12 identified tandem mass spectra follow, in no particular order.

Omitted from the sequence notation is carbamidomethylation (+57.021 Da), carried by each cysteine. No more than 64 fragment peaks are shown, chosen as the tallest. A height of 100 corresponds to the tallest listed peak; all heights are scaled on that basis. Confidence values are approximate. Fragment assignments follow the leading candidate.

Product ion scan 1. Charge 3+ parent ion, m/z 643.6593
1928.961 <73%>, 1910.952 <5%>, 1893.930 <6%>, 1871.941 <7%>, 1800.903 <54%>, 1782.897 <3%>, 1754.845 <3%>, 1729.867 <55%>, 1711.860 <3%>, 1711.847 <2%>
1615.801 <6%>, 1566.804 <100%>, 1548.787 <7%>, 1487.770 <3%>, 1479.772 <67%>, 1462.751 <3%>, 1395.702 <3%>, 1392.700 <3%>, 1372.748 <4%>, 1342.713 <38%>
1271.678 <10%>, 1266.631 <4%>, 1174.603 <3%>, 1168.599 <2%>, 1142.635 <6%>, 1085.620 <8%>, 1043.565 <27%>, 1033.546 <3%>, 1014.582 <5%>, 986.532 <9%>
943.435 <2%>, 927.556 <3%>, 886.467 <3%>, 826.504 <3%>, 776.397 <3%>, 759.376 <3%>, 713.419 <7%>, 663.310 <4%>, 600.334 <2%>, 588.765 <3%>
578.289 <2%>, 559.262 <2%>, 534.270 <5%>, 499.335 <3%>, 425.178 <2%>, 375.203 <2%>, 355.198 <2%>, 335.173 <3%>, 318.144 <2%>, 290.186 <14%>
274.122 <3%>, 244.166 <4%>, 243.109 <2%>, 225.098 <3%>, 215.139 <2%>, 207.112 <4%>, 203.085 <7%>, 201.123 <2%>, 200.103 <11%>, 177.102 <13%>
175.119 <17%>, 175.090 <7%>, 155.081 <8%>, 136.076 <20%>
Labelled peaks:
| m/z | ion |
|---|---|
| 136.08 | Y immonium |
| 175.12 | y1 |
| 200.10 | b3 |
| 225.10 | int(SH) |
| 425.18 | int(SHAE) |
| 534.27 | y4 |
| 663.31 | y5 |
| 759.38 | y6-NH3 |
| 776.40 | y6 |
| 943.44 | b9 |
| 986.53 | y8 |
| 1142.64 | y9 |
| 1271.68 | y10 |
| 1342.71 | y11 |
| 1395.70 | b13 |
| 1462.75 | y12-NH3 |
| 1479.77 | y12 |
| 1548.79 | y13-H2O |
| 1566.80 | y13 |
| 1711.86 | y14-H2O |
| 1729.87 | y14 |
| 1754.85 | b16 |
| 1782.90 | y15-H2O |
| 1800.90 | y15 |
| 1871.94 | y16 |
| 1928.96 | precursor |
Putative peptide: GAAYSHAERPLLEMIDR
Certainty: 0.99
Other contenders: none
PTMs: none
Calculated monoisotopic mass: 1927.9574 Da
Cleavages seen: 13 of 16
Species: Nematostella vectensis

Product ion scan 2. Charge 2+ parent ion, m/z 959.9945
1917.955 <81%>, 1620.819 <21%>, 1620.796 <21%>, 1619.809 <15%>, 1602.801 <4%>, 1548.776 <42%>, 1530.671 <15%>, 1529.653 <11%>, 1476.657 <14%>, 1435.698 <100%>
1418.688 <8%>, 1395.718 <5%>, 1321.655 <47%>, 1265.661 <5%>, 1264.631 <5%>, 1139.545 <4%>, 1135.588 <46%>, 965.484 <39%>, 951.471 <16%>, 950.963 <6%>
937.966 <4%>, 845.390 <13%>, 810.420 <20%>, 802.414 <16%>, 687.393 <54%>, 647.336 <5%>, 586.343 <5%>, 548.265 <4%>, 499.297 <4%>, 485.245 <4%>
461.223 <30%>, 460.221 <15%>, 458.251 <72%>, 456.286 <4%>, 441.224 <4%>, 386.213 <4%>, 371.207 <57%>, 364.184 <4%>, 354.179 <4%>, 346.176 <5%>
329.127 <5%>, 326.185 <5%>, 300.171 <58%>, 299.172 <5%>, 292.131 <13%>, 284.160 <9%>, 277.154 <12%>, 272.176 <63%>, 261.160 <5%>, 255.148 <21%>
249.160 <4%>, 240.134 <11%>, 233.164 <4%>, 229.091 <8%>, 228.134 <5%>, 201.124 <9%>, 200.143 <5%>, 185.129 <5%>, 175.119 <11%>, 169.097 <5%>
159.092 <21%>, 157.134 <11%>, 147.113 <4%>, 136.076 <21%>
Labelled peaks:
| m/z | ion |
|---|---|
| 136.08 | Y immonium |
| 157.13 | int(LA-CO) |
| 159.09 | W immonium |
| 175.12 | y1 |
| 185.13 | int(LA) |
| 228.13 | int(IN) |
| 249.16 | int(IY-CO) |
| 272.18 | a2 |
| 277.15 | int(IY) |
| 299.17 | int(AIN) |
| 300.17 | b2 |
| 371.21 | b3 |
| 441.22 | y3-NH3 |
| 458.25 | y3 |
| 586.34 | y4 |
| 687.39 | y5 |
| 802.41 | y6 |
| 810.42 | y14^2 |
| 951.47 | precursor-NH3^2 |
| 965.48 | y7 |
| 1135.59 | y9 |
| 1264.63 | y10 |
| 1321.66 | y11 |
| 1435.70 | y12 |
| 1548.78 | y13 |
| 1602.80 | y14-NH3 |
| 1619.81 | y14 |
| 1620.82 | y14 13C |
Putative peptide: WLAINGEGIYDTKPWR
Certainty: 0.99
Other contenders: none
PTMs: none
Calculated monoisotopic mass: 1917.9737 Da
Cleavages seen: 12 of 15
Species: Nematostella vectensis

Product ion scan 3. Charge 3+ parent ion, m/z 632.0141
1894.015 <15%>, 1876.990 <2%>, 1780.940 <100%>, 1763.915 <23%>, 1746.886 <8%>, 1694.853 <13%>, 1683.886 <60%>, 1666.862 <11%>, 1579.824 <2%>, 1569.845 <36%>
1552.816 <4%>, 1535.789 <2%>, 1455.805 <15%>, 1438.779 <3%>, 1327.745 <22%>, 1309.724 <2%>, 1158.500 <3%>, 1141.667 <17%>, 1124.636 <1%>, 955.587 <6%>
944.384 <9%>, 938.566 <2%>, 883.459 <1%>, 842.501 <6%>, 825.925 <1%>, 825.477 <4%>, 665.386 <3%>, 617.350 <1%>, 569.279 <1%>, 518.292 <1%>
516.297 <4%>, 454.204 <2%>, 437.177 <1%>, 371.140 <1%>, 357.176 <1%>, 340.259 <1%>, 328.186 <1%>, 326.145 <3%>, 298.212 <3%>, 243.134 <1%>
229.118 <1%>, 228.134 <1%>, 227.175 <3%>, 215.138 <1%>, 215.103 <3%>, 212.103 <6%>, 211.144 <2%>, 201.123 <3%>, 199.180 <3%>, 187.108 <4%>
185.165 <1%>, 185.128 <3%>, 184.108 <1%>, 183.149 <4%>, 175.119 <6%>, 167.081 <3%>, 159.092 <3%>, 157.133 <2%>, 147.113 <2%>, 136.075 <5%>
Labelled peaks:
| m/z | ion |
|---|---|
| 147.11 | y1 |
| 157.13 | a2 |
| 185.13 | b2 |
| 298.21 | b3 |
| 569.28 | y5 |
| 1158.50 | y11 |
| 1894.02 | precursor |
Putative peptide: ALLLLLVGGVDCTPHGMK
Certainty: 0.90
Other contenders: none
PTMs: only the fixed ones
Calculated monoisotopic mass: 1893.0216 Da
Cleavages seen: 5 of 17
Species: Nematostella vectensis

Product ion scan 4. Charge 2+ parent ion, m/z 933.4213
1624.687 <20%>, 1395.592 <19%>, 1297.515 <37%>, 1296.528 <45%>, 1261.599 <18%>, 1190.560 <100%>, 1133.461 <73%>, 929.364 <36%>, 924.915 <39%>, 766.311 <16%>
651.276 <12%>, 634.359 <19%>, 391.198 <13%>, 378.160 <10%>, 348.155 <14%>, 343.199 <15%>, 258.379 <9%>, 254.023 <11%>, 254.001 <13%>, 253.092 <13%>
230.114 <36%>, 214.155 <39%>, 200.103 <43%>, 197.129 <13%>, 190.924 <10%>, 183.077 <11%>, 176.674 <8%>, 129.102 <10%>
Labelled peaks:
| m/z | ion |
|---|---|
| 129.10 | y1-H2O |
| 214.16 | a2 |
| 230.11 | int(TQ) |
| 343.20 | b3 |
| 391.20 | int(QVY) |
| 651.28 | y5 |
| 766.31 | y6 |
| 924.92 | precursor-NH3^2 |
| 929.36 | y7 |
| 1133.46 | y9 |
| 1296.53 | y10 |
| 1395.59 | y11 |
| 1624.69 | y13 |
Putative peptide: QITQVYGFYDECQSK
Certainty: 0.99
Other contenders: none
PTMs: only the fixed ones
Calculated monoisotopic mass: 1864.8302 Da
Cleavages seen: 8 of 14

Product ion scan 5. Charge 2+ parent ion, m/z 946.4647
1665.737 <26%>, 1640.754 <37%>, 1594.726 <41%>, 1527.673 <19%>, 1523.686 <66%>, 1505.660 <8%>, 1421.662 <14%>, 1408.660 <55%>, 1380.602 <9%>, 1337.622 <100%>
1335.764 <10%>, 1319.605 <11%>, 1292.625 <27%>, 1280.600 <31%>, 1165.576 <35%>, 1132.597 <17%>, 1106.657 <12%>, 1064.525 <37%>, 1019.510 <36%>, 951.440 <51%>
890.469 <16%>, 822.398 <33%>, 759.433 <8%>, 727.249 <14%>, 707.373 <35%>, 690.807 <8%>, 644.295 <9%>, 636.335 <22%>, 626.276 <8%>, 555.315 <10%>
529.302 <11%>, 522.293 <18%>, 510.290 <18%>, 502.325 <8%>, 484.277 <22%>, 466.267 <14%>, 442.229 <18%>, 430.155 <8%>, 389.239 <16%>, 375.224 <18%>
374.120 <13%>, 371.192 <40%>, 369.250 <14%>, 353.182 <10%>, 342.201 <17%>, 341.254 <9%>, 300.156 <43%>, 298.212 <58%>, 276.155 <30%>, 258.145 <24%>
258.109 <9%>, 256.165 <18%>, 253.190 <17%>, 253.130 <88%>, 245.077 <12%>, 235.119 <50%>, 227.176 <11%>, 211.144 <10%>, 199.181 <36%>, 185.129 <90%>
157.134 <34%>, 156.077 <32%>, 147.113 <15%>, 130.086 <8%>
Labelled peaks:
| m/z | ion |
|---|---|
| 130.09 | y1-NH3 |
| 147.11 | y1 |
| 157.13 | a2 |
| 185.13 | b2 |
| 245.08 | int(ED) |
| 256.17 | int(ALA) |
| 258.11 | int(ADA) |
| 258.15 | y2-H2O |
| 276.16 | y2 |
| 298.21 | b3 |
| 300.16 | int(LAD) |
| 341.25 | a4 |
| 369.25 | b4 |
| 371.19 | int(ALAD) |
| 375.22 | y3 |
| 430.16 | int(EDAN) |
| 466.27 | b5-H2O |
| 484.28 | b5 |
| 522.29 | y4 |
| 555.32 | b6 |
| 636.34 | y5 |
| 707.37 | y6 |
| 822.40 | y7 |
| 951.44 | y8 |
| 1064.53 | y9 |
| 1165.58 | y10 |
| 1280.60 | y11 |
| 1319.61 | y12-H2O |
| 1337.62 | y12 |
| 1408.66 | y13 |
| 1523.69 | y14 |
| 1594.73 | y15 |
Putative peptide: LALADAGDTLEDANFVEK
Certainty: 0.99
Other contenders: none
PTMs: none
Calculated monoisotopic mass: 1890.9211 Da
Cleavages seen: 16 of 17
Species: Nematostella vectensis

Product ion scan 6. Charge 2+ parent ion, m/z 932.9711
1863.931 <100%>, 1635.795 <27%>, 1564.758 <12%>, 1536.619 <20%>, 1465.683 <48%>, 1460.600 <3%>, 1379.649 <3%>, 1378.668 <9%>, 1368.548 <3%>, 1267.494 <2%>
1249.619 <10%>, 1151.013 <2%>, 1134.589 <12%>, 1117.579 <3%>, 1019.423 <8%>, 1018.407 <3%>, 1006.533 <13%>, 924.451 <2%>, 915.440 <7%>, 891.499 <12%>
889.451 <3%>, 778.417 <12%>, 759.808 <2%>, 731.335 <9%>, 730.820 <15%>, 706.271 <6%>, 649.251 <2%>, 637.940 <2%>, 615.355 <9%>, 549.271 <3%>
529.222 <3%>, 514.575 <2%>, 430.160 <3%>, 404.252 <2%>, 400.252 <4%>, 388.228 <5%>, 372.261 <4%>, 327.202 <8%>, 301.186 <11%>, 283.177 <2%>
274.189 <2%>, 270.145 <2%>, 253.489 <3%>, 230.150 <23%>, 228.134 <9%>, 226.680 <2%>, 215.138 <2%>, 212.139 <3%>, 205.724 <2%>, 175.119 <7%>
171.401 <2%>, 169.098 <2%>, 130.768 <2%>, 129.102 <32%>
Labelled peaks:
| m/z | ion |
|---|---|
| 175.12 | y1 |
| 212.14 | b2-H2O |
| 228.13 | int(NL) |
| 230.15 | b2 |
| 274.19 | y2 |
| 283.18 | b3-H2O |
| 301.19 | b3 |
| 327.20 | int(LNV) |
| 372.26 | a4 |
| 388.23 | y3 |
| 400.25 | b4 |
| 615.36 | y5 |
| 778.42 | y6 |
| 891.50 | y7 |
| 924.45 | precursor-NH3^2 |
| 1006.53 | y8 |
| 1117.58 | y9-NH3 |
| 1134.59 | y9 |
| 1249.62 | y10 |
| 1378.67 | y11 |
| 1465.68 | y12 |
| 1564.76 | y13 |
| 1635.80 | y14 |
Putative peptide: TKAVSEDQDIYNLNVR
Certainty: 0.99
Other contenders: none
PTMs: none
Calculated monoisotopic mass: 1863.9327 Da
Cleavages seen: 13 of 15
Species: Nematostella vectensis

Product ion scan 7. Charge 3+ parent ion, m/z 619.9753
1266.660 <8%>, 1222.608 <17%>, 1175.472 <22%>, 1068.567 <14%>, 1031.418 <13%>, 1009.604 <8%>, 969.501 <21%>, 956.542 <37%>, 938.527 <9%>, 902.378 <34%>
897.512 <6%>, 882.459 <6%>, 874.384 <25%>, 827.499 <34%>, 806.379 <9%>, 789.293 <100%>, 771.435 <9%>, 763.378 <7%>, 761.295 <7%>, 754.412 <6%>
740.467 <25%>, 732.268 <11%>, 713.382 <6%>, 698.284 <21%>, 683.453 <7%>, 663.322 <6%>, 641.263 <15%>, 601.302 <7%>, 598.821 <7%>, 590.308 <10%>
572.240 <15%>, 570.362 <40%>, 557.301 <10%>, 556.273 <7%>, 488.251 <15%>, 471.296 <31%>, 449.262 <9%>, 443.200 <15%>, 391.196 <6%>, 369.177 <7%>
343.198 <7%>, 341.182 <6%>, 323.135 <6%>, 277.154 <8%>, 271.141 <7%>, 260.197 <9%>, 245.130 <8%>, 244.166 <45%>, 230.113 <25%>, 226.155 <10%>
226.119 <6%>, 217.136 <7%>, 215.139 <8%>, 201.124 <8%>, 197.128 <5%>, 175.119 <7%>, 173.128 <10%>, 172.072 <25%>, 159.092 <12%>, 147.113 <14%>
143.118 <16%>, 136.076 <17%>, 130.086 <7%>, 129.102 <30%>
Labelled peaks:
| m/z | ion |
|---|---|
| 129.10 | y1-H2O |
| 130.09 | y1-NH3 |
| 147.11 | y1 |
| 172.07 | int(GN) |
| 226.16 | y2-H2O |
| 244.17 | y2 |
| 443.20 | b4 |
| 471.30 | y5 |
| 570.36 | y6 |
| 572.24 | b5 |
| 683.45 | y7 |
| 732.27 | b6 |
| 740.47 | y8 |
| 761.30 | a7 |
| 789.29 | b7 |
| 827.50 | y9 |
| 874.38 | a8 |
| 902.38 | b8 |
| 938.53 | y10-H2O |
| 956.54 | y10 |
| 1031.42 | b9 |
| 1175.47 | b11 |
Putative peptide: RGNDECGIESGIVGGLPK
Certainty: 0.99
Other contenders: none
PTMs: only the fixed ones
Calculated monoisotopic mass: 1856.9051 Da
Cleavages seen: 12 of 17
Species: Nematostella vectensis

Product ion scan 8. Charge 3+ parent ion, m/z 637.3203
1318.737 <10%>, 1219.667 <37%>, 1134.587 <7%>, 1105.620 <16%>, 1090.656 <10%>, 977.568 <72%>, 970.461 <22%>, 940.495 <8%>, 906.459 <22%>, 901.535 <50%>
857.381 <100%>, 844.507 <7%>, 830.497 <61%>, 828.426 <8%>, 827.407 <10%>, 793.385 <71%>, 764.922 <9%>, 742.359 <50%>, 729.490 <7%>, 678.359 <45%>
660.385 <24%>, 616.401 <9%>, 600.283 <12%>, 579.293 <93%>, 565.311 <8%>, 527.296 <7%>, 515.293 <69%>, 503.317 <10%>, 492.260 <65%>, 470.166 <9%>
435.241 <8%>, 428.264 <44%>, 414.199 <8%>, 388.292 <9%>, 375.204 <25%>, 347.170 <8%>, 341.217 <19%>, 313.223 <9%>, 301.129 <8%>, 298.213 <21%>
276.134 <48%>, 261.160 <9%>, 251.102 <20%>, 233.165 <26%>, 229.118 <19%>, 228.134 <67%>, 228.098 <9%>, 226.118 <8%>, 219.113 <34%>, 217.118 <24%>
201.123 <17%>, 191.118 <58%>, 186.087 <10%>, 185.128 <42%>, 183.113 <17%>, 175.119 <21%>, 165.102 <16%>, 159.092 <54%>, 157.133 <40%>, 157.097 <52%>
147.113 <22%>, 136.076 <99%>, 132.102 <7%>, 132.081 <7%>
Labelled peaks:
| m/z | ion |
|---|---|
| 136.08 | Y immonium |
| 157.10 | b2 |
| 159.09 | W immonium |
| 175.12 | y1 |
| 228.13 | b3 |
| 313.22 | a4 |
| 341.22 | b4 |
| 414.20 | int(NADL) |
| 428.26 | y4-CH4SO |
| 435.24 | y3 |
| 492.26 | y4 |
| 515.29 | y5-CH4SO |
| 527.30 | b5 |
| 579.29 | y5 |
| 678.36 | y6-CH4SO |
| 742.36 | y6 |
| 793.39 | y7-CH4SO |
| 827.41 | b8 |
| 857.38 | y7 |
| 940.50 | b9 |
| 970.46 | y8 |
Putative peptide: GVAIWNADLLDYSGLM[+15.9949]R
Certainty: 0.99
Other contenders: none
PTMs: oxidation on M16
Calculated monoisotopic mass: 1908.9404 Da
Cleavages seen: 12 of 16
Species: Nematostella vectensis

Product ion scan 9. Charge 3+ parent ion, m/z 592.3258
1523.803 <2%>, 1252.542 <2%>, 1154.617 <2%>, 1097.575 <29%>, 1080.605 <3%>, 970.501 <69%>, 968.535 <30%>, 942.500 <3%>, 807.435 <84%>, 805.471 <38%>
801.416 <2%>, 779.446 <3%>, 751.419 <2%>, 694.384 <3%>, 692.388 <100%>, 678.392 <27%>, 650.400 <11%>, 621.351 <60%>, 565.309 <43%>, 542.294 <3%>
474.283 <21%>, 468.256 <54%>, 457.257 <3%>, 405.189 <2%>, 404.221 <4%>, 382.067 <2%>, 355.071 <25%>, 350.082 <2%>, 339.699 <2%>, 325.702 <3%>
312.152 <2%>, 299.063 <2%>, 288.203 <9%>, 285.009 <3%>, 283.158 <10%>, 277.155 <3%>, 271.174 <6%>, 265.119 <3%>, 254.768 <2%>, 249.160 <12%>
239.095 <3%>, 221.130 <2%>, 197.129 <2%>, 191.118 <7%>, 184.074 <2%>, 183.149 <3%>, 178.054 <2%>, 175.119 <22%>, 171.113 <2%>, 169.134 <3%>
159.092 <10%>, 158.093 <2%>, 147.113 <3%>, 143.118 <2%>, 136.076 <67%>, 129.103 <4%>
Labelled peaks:
| m/z | ion |
|---|---|
| 136.08 | Y immonium |
| 158.09 | y1-NH3 |
| 159.09 | W immonium |
| 169.13 | int(PV-CO) |
| 175.12 | y1 |
| 197.13 | int(PV) |
| 249.16 | int(YL-CO) |
| 271.17 | y2-NH3 |
| 277.16 | int(YL) |
| 283.16 | b5^2 |
| 288.20 | y2 |
| 339.70 | b6^2 |
| 404.22 | b7^2 |
| 405.19 | int(AFW) |
| 457.26 | y3-NH3 |
| 468.26 | b4 |
| 474.28 | y3 |
| 542.29 | b9^2 |
| 565.31 | b5 |
| 621.35 | y4 |
| 650.40 | a6 |
| 678.39 | b6 |
| 692.39 | y5 |
| 801.42 | y13-NH3^2 |
| 805.47 | y6 |
| 807.44 | b7 |
| 942.50 | a8 |
| 968.54 | y7 |
| 970.50 | b8 |
| 1097.58 | y8 |
| 1154.62 | b10 |
Putative peptide: RPVDPIEYLAFWLR
Certainty: 0.99
Other contenders: none
PTMs: none
Calculated monoisotopic mass: 1773.9566 Da
Cleavages seen: 10 of 13
Species: Nematostella vectensis

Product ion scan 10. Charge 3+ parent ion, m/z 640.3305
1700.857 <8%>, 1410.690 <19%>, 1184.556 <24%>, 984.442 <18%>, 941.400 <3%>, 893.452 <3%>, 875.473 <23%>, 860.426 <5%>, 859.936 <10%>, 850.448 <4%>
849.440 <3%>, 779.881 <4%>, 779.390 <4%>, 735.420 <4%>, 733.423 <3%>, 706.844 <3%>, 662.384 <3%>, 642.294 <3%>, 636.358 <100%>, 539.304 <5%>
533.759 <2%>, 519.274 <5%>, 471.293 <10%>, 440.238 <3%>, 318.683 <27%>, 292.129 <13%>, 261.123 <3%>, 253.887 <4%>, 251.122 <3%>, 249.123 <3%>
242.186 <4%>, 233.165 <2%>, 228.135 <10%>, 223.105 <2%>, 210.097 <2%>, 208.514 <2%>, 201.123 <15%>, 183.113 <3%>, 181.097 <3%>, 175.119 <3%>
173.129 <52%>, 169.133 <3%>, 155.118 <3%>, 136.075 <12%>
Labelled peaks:
| m/z | ion |
|---|---|
| 173.13 | a2 |
| 175.12 | y1 |
| 183.11 | b2-H2O |
| 201.12 | b2 |
| 228.14 | int(LN) |
| 318.68 | y5^2 |
| 440.24 | y3 |
| 539.30 | y4 |
| 636.36 | y5 |
| 735.42 | y6 |
| 850.45 | y7 |
| 859.94 | y14^2 |
| 1184.56 | b10 |
| 1700.86 | y14-H2O |
Putative peptide: TVELDHFLNDVPVQHR
Certainty: 0.90
Other contenders: none
PTMs: none
Calculated monoisotopic mass: 1917.9697 Da
Cleavages seen: 7 of 15
Species: Nematostella vectensis

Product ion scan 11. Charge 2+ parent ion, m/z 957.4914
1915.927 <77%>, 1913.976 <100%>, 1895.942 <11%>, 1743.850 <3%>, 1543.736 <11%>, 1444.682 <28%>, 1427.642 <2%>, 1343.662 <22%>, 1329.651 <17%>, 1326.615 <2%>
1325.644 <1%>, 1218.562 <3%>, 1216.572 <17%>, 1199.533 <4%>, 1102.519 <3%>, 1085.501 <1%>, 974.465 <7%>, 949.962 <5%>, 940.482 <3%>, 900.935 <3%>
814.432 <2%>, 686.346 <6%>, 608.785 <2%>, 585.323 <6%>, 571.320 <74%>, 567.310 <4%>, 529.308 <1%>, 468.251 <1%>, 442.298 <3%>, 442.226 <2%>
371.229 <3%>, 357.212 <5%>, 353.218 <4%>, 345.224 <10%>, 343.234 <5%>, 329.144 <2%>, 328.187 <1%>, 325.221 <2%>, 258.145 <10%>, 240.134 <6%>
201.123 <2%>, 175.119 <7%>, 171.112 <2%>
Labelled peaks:
| m/z | ion |
|---|---|
| 171.11 | b2 |
| 175.12 | y1 |
| 201.12 | int(SL) |
| 240.13 | b3-H2O |
| 258.15 | b3 |
| 328.19 | int(LVD) |
| 343.23 | a4 |
| 345.22 | y3 |
| 353.22 | b4-H2O |
| 357.21 | int(GSLV) |
| 371.23 | b4 |
| 442.23 | int(VDIN) |
| 567.31 | b6-H2O |
| 571.32 | y5 |
| 585.32 | b6 |
| 608.79 | y10^2 |
| 686.35 | y6 |
| 814.43 | y7 |
| 900.94 | y16^2 |
| 974.47 | y8 |
| 1085.50 | y9-NH3 |
| 1102.52 | y9 |
| 1199.53 | y10-NH3 |
| 1216.57 | y10 |
| 1325.64 | b12-H2O |
| 1326.62 | b12-NH3 |
| 1329.65 | y11 |
| 1343.66 | b12 |
| 1427.64 | y12-NH3 |
| 1444.68 | y12 |
| 1543.74 | y13 |
| 1743.85 | y15 |
| 1913.98 | precursor |
Putative peptide: IGSLVDINQCKDPEGLR
Certainty: 0.99
Other contenders: none
PTMs: only the fixed ones
Calculated monoisotopic mass: 1912.9677 Da
Cleavages seen: 14 of 16
Species: Nematostella vectensis

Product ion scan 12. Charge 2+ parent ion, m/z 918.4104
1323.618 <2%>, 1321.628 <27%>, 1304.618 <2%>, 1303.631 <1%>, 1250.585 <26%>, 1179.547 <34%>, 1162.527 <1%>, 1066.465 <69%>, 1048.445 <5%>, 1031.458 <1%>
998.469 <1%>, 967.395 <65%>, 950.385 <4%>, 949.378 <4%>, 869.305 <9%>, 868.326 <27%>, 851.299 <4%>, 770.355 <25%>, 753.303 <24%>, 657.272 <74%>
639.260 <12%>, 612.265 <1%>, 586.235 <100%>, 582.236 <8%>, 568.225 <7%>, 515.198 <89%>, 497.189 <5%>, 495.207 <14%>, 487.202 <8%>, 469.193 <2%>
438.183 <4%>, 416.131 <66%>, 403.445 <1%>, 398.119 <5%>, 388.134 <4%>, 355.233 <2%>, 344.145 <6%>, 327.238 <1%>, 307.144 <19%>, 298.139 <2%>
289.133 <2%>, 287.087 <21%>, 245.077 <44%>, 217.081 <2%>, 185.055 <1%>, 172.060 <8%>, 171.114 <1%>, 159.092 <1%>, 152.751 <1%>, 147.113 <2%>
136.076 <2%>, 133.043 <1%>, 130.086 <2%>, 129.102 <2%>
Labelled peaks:
| m/z | ion |
|---|---|
| 129.10 | y1-H2O |
| 130.09 | y1-NH3 |
| 133.04 | C(cam) immonium |
| 147.11 | y1 |
| 171.11 | int(VA) |
| 172.06 | b1 |
| 217.08 | int(DE-CO) |
| 245.08 | int(DE) |
| 287.09 | b2 |
| 289.13 | y2-H2O |
| 307.14 | y2 |
| 344.15 | int(DEV) |
| 355.23 | int(VAAL) |
| 388.13 | a3 |
| 398.12 | b3-H2O |
| 416.13 | b3 |
| 438.18 | y3 |
| 487.20 | a4 |
| 495.21 | y4 |
| 497.19 | b4-H2O |
| 515.20 | b4 |
| 568.23 | b5-H2O |
| 582.24 | y5 |
| 586.24 | b5 |
| 639.26 | y6 |
| 657.27 | b6 |
| 753.30 | y7 |
| 770.36 | b7 |
| 851.30 | y8-NH3 |
| 868.33 | y8 |
| 949.38 | y9-H2O |
| 950.39 | y9-H2O 13C |
| 967.40 | y9 |
| 1048.45 | y10-H2O |
| 1066.47 | y10 |
| 1162.53 | y11-NH3 |
| 1179.55 | y11 |
| 1250.59 | y12 |
| 1321.63 | y13 |
| 1323.62 | b13-H2O |
Putative peptide: [+42.0106]-EDEVAALVVDNGSGMCK
Certainty: 0.99
Other contenders: none
PTMs: acetylation on the N-terminus
Calculated monoisotopic mass: 1834.8077 Da
Cleavages seen: 16 of 16
Species: Nematostella vectensis

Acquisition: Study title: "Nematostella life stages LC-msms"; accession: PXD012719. Sample origin: Nematostella vectensis. The protein sample was treated with trypsin for digestion. These spectra were measured on Q Exactive. Multiply charged fragments may be listed at their singly charged m/z, since the data were charge-deconvoluted.